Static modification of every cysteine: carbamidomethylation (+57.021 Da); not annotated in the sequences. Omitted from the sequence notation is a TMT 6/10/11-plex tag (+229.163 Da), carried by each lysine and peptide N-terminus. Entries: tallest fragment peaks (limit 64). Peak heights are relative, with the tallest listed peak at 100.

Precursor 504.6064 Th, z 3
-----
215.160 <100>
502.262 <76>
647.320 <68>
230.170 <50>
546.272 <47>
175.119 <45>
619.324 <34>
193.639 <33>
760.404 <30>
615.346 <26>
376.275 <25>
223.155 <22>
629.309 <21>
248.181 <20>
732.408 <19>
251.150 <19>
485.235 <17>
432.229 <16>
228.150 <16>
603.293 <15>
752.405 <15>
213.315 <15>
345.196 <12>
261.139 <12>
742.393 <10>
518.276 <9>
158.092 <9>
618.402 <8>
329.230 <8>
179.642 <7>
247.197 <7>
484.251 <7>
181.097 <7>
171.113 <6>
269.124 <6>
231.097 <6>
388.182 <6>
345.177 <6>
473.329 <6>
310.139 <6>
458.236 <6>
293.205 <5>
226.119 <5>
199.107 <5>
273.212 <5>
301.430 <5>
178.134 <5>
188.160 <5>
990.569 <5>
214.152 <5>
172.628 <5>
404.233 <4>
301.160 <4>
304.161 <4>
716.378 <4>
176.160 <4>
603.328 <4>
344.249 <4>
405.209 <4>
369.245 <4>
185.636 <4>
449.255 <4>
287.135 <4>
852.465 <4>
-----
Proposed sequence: DSNTLHLPTER (confidence 99%)
Mods: only the fixed ones
Molecular formula: C61[13C]4H107N18[15N]O22
Calculated mass: 1510.7943 Da
Precursor error: +2.1 ppm
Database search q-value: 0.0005
Precursor neutral mass: 1510.797 Da
What each peak is:
158.092	y1-NH3
171.113	int(PT-CO)
175.119	y1
181.097	int(PT-H2O)
199.107	int(PT)
223.155	int(LH-CO)
230.170	intact tag
231.097	int(TE)
251.150	int(LH)
287.135	y2-NH3
304.161	y2
345.196	b1
388.182	y3-NH3
404.233	a2
405.209	y3
432.229	b2
484.251	y4-H2O
485.235	y4-NH3
502.262	y4
518.276	a3
546.272	b3
615.346	y5
619.324	a4
629.309	b4-H2O
647.320	b4
732.408	a5
742.393	b5-H2O
752.405	y6
760.404	b5

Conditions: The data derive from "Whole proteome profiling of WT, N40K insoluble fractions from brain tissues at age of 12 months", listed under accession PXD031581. Sample organism: Mus musculus. Conditions of this sample: run type: fraction series; material: hippocampus; time: 12 months of age; extract: RIPA-insoluble fraction (8 M urea, 2% SDS); tmt mix: wild type and N40K transgenic; fraction: 29. Proteins were subjected to digestion with trypsin. Instrument = Q Exactive HF; fragmentation = HCD.